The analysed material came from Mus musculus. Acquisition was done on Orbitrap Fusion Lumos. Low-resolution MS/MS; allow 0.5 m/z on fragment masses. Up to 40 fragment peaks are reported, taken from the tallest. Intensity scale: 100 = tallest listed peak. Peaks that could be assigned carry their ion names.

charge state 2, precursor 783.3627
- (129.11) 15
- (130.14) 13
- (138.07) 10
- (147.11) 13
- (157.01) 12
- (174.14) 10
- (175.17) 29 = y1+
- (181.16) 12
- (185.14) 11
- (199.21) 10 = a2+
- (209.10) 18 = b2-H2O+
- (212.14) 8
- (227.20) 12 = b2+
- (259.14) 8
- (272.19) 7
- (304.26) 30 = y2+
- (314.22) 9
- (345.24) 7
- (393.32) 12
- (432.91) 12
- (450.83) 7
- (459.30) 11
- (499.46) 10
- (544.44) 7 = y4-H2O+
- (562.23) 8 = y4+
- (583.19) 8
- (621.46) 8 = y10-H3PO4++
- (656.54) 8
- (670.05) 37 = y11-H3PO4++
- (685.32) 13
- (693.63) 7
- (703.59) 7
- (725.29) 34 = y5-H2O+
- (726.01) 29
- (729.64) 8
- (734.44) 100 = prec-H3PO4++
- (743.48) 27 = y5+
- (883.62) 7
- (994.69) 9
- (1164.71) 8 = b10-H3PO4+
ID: EPIVEVRT[Phospho]EEER
Confidence: very strong, 99%
Calculated monoisotopic mass: 1564.7134 Da | Bond coverage: 5 of 11 | Protein match: Neural cell adhesion molecule 1 (Ncam1, P13595) | Residues: 776-787 | Species: Mus musculus | Observed mass: 1564.711 Da | Residues the ladder does not order: E1-P2, I3-R7